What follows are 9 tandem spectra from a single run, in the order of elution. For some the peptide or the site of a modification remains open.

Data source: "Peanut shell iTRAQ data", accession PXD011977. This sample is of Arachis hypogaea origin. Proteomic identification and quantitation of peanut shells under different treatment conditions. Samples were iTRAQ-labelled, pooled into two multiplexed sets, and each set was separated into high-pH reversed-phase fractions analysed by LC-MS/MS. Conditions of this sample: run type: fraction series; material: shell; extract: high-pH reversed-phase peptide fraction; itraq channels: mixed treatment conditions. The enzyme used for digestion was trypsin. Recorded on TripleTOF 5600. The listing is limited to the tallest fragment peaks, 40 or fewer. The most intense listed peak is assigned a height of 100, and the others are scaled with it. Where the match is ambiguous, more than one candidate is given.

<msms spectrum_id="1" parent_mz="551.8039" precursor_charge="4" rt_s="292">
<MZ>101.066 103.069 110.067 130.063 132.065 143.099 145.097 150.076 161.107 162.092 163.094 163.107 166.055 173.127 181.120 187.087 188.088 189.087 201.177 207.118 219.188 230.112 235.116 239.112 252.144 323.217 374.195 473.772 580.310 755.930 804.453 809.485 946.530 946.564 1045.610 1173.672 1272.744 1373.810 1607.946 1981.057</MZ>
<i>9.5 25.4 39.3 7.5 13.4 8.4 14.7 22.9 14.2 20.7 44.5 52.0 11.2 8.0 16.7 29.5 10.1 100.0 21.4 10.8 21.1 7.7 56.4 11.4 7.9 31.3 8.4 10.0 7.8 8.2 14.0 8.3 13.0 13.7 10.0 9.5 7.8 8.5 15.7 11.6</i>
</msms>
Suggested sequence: [iTRAQ8plex]-GGIDWLQFVN[Deamidated]GFNK[iTRAQ8plex]
Estimated confidence: 25%
Alternative assignments: [iTRAQ8plex]-GGIDWLQFVNGFNK[iTRAQ8plex] as its M+1 isotope, 25%
The 1 Da shift has two readings: isotope or deamidation.
Marked peaks, taking the likeliest candidate: 946.530 b6

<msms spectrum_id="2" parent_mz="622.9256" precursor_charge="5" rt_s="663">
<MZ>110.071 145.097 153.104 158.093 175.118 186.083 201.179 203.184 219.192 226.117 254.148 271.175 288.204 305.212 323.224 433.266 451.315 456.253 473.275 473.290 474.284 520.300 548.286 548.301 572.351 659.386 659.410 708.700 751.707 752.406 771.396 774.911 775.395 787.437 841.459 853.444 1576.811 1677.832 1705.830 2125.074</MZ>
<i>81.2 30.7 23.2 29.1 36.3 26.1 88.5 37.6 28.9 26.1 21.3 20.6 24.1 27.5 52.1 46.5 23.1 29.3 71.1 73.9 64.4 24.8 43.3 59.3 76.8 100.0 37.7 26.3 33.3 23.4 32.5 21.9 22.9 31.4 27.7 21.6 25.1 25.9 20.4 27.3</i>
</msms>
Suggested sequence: [iTRAQ8plex]-QN[Deamidated]HTYRPNRPVTPQEEAQSVGQLR
Estimated confidence: 70%
Alternative assignments: [iTRAQ8plex]-QNHTYRPNRPVTPQEEAQSVGQLR as its M+1 isotope, 10%
The 1 Da shift has two readings: isotope or deamidation.
Marked peaks, taking the likeliest candidate: 110.071 imm(H), 158.093 y1-NH3, 175.118 y1, 226.117 int PQ, 271.175 y2-NH3, 288.204 y2, 305.212 whole tag, 433.266 b1, 456.253 y4-NH3, 473.290 y4, 520.300 a2, 548.301 b2, 572.351 y5, 659.386 y6, 708.700 b15+++, 751.707 b16+++, 771.396 y14++, 775.395 b17+++, 787.437 y7, 841.459 y8-NH3

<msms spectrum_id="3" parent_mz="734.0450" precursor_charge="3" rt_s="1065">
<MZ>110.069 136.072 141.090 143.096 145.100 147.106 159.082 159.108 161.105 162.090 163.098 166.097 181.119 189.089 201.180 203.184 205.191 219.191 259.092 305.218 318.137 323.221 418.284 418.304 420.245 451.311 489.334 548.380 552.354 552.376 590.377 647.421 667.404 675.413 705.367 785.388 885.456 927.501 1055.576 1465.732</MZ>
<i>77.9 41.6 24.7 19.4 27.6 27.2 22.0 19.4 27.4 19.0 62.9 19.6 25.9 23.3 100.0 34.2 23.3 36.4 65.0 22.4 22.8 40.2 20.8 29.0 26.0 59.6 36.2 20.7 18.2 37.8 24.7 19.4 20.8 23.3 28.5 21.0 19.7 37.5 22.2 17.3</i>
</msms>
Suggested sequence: [iTRAQ8plex]-LAWHDAGTYDVN[Deamidated]TK[iTRAQ8plex]
Estimated confidence: 98%
Alternative assignments: none in contention
Marked peaks: 110.069 imm(H), 305.218 whole tag, 418.304 b1, 451.311 y1, 489.334 b2, 552.376 y2, 647.421 a3, 667.404 y3, 675.413 b3, 927.501 b5, 1055.576 b7

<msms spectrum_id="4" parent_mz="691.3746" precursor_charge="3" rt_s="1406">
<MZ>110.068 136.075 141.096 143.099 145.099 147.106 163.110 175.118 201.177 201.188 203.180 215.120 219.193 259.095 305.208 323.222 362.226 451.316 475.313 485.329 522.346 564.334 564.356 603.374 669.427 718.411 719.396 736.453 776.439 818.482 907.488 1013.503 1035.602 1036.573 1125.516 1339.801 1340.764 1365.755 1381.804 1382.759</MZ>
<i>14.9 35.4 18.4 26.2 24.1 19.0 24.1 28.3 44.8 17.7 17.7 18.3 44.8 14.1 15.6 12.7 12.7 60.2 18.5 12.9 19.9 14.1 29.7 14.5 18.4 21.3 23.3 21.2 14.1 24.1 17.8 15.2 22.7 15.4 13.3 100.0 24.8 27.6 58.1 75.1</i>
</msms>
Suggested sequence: [iTRAQ8plex]-GLQDVQIN[Deamidated]DNFAK[iTRAQ8plex] as its M+1 isotope
Estimated confidence: 80%
Alternative assignments: none in contention
Marked peaks: 451.316 y1, 475.313 b2, 522.346 y2, 603.374 b3, 669.427 y3, 718.411 b4, 1013.503 y6

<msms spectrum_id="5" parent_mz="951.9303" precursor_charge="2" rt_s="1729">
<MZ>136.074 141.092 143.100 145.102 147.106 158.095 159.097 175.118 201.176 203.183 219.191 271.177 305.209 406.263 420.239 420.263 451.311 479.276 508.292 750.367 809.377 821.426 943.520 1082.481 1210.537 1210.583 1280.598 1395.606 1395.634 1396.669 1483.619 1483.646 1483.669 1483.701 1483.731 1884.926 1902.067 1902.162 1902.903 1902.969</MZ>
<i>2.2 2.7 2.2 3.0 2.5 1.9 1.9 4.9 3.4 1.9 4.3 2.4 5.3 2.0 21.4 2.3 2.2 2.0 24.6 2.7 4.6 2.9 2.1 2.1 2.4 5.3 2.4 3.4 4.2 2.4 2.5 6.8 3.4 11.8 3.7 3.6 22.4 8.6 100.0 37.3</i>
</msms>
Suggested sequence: [iTRAQ8plex]-N[Deamidated]SWGASWGEDGYIR
Estimated confidence: 99%
Alternative assignments: none in contention
Marked peaks: 136.074 imm(Y), 158.095 y1-NH3, 175.118 y1, 271.177 y2-NH3, 305.209 whole tag, 420.239 b1, 479.276 a2, 508.292 y4, 750.367 b4, 809.377 y7, 1082.481 y9, 1210.537 y11, 1280.598 b9, 1395.606 b10, 1483.669 y13

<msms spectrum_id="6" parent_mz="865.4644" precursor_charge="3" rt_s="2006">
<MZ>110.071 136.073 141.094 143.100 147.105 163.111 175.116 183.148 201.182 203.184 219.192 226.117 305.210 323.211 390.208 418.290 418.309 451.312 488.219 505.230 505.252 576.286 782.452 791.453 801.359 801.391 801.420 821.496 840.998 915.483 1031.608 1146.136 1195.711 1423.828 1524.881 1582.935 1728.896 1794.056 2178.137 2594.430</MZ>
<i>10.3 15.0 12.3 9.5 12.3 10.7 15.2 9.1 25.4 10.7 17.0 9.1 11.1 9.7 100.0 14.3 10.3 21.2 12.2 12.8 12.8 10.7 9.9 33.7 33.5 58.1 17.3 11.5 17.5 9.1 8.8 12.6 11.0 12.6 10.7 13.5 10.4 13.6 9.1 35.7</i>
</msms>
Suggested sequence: [iTRAQ8plex]-LTYRPIFVETGVIPQAN[Deamidated]GSAR
Estimated confidence: 98%
Alternative assignments: none in contention
Marked peaks: 175.116 y1, 226.117 int PQ, 390.208 y4, 418.290 b1, 488.219 y5-NH3, 505.230 y5, 782.452 b11-H2O++, 791.453 b11++, 801.391 y8, 821.496 b4-NH3, 840.998 b12++, 1031.608 b6-NH3, 1195.711 b7, 1423.828 b9, 1524.881 b10, 1794.056 b13, 2594.430 prec

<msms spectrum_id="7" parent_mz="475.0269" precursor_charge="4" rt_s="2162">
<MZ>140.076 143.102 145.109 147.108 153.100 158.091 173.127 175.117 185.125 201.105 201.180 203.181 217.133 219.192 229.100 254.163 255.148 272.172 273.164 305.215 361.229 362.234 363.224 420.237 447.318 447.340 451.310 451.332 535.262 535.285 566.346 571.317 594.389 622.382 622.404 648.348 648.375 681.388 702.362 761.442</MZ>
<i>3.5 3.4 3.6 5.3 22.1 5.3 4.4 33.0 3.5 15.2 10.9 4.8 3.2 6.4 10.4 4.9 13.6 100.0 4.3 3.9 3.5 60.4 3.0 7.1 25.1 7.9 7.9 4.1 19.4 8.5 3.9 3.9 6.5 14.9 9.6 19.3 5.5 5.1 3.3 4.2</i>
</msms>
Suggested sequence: [iTRAQ8plex]-DDLIAALTVNDK[iTRAQ8plex] as its M+1 isotope
Estimated confidence: 65%
Alternative assignments: none in contention
Marked peaks: 420.237 b1, 451.310 y1, 535.262 b2, 566.346 y2, 648.348 b3, 761.442 b4

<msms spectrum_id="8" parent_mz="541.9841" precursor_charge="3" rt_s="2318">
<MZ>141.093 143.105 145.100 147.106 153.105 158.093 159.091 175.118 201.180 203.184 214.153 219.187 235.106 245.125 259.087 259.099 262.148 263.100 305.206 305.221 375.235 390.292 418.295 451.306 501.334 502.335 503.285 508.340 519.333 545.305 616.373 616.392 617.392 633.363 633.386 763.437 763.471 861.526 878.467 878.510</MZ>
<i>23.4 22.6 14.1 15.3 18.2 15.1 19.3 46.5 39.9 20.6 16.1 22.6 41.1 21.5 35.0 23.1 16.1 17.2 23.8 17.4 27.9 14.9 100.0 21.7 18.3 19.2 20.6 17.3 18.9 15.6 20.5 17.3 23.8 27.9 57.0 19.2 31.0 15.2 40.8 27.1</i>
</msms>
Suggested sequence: [iTRAQ8plex]-LTNLN[Deamidated]FLQISR
Estimated confidence: 80%
Alternative assignments: [iTRAQ8plex]-LTNLNFLQISR as its M+1 isotope, 15%
The 1 Da shift has two readings: isotope or deamidation.
Marked peaks, taking the likeliest candidate: 158.093 y1-NH3, 175.118 y1, 245.125 y2-NH3, 262.148 y2, 375.235 y3, 390.292 a1, 418.295 b1, 501.334 b2-H2O, 503.285 y4, 519.333 b2, 616.373 y5, 633.386 b3, 763.437 y6, 878.467 y7

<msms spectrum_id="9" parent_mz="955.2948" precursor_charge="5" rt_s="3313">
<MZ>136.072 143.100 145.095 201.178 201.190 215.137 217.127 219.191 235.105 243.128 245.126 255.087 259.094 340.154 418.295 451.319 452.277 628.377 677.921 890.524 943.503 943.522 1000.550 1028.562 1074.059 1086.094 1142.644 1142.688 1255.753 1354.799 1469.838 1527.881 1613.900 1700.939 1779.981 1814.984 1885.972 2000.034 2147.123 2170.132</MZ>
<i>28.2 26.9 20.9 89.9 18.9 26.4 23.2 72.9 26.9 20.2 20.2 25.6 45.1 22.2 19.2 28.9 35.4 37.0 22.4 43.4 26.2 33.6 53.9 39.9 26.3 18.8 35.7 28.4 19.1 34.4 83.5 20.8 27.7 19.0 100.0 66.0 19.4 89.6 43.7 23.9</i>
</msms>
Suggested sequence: [iTRAQ8plex]-FK[iTRAQ8plex]EELVDGSSNANFVLELDFEPFTASFPRPTLNK[iTRAQ8plex] as its M+1 isotope
Estimated confidence: 85%
Alternative assignments: none in contention
Marked peaks: 259.094 int EE, 451.319 y1, 452.277 b1, 628.377 b5++, 677.921 b6++, 890.524 y13++, 943.503 b12++, 1000.550 b13++, 1028.562 y15++, 1074.059 b14++, 1086.094 y16++, 1142.688 b4, 1255.753 b5, 1354.799 b6, 1469.838 b7, 1613.900 b9, 1700.939 b10, 1779.981 y13, 1814.984 b11, 2000.034 b13, 2147.123 b14